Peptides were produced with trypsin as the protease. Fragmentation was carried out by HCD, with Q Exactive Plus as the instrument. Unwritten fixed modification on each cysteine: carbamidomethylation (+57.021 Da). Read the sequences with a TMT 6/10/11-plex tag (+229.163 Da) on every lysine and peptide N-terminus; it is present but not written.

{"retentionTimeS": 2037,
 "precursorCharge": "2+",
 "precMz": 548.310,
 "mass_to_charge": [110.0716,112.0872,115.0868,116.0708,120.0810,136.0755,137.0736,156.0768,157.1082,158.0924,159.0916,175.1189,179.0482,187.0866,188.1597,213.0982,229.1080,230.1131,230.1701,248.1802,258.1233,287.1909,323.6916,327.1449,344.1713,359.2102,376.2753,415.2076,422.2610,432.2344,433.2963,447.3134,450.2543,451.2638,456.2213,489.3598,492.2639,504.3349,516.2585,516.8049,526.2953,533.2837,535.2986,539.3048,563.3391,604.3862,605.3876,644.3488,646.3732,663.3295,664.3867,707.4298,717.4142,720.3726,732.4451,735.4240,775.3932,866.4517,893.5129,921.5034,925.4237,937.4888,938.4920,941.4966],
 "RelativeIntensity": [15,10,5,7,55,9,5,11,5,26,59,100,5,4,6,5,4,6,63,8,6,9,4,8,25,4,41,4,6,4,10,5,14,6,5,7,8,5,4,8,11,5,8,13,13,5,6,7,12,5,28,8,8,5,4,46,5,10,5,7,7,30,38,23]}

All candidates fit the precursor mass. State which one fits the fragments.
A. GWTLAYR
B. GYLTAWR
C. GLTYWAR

B - GYLTAWR. Looking at matched b and y ions, we get 3 for A, 10 for B and 5 for C.

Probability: 0.99
Fragment assignments:
mz,ion
175.1189,y1
432.2344,y3
533.2837,y4
646.3732,y5
287.1909,b1
450.2543,b2
563.3391,b3
664.3867,b4
735.4240,b5
921.5034,b6
157.1082,y1-H2O
158.0924,y1-NH3
344.1713,y2-NH3
415.2076,y3-NH3
516.2585,y4-NH3
717.4142,b5-H2O
422.2610,a2
707.4298,a5
893.5129,a6
539.3048,p-H2O^2+
258.1233,int AW
112.0872,imm R-NH3
136.0755,imm Y
159.0916,imm W
230.1701,whole tag